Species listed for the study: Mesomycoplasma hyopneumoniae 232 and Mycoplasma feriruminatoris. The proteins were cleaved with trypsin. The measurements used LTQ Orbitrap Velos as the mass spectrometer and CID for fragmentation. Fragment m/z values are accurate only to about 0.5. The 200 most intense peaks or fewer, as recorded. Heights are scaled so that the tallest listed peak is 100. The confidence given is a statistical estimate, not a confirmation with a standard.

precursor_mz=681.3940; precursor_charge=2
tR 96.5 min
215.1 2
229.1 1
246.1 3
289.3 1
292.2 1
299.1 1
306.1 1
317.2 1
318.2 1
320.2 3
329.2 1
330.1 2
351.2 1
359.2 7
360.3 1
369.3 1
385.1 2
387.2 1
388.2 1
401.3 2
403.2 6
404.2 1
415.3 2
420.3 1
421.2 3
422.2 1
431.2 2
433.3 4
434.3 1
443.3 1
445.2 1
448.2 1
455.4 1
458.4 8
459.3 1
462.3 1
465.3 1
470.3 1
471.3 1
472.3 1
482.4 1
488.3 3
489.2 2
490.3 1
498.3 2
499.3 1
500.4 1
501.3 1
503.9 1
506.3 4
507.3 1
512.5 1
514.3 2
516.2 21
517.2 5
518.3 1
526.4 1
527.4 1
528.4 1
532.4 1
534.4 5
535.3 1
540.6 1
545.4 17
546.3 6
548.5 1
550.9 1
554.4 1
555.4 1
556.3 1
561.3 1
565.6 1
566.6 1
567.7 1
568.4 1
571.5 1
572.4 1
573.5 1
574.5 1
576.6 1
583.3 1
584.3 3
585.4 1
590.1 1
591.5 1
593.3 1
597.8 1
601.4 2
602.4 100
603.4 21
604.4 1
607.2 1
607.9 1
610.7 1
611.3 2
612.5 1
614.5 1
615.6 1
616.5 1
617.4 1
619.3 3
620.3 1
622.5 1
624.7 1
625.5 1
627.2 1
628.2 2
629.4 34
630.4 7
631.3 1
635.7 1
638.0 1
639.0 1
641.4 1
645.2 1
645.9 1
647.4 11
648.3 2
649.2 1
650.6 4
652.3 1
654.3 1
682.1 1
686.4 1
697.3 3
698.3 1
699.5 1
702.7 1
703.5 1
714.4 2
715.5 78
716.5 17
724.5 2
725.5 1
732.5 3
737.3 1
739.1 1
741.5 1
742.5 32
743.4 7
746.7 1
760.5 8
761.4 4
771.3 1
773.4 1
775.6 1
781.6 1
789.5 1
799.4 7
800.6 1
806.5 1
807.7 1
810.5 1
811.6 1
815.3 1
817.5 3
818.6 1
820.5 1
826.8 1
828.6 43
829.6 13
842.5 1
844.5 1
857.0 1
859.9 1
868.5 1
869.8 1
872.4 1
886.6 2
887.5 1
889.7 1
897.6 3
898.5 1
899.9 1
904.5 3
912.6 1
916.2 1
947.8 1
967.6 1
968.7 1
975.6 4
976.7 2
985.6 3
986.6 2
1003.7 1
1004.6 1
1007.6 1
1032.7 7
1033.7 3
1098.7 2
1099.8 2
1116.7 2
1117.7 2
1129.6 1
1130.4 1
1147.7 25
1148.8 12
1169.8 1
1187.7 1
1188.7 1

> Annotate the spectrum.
{"246.1": "y2", "458.4": "y4", "545.4": "y5", "602.4": "y6", "715.5": "y7", "828.6": "y8", "488.3": "y9^2", "1032.7": "y10", "1147.7": "y11", "330.1": "b3", "534.4": "b5", "647.4": "b6", "760.5": "b7", "817.5": "b8", "904.5": "b9", "1116.7": "b11", "584.3": "y6-H2O", "516.2": "b5-H2O", "629.4": "b6-H2O", "742.5": "b7-H2O", "799.4": "b8-H2O", "886.6": "b9-H2O", "985.6": "b10-H2O", "506.3": "a5", "619.3": "a6", "732.5": "a7", "459.3": "y4 iso1", "517.2": "b5-H2O iso1", "535.3": "b5 iso1", "546.3": "y5 iso1", "585.4": "y6-H2O iso1", "603.4": "y6 iso1", "630.4": "b6-H2O iso1", "648.3": "b6 iso1", "716.5": "y7 iso1", "743.4": "b7-H2O iso1", "761.4": "b7 iso1", "800.6": "b8-H2O iso1", "818.6": "b8 iso1", "829.6": "y8 iso1", "887.5": "b9-H2O iso1", "986.6": "b10-H2O iso1", "1033.7": "y10 iso1", "1148.8": "y11 iso1"}

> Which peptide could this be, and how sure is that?
TIDGFILGSVIAR (very high, 99%)

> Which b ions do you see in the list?
b3, b5, b6, b7, b8, b9 and b11.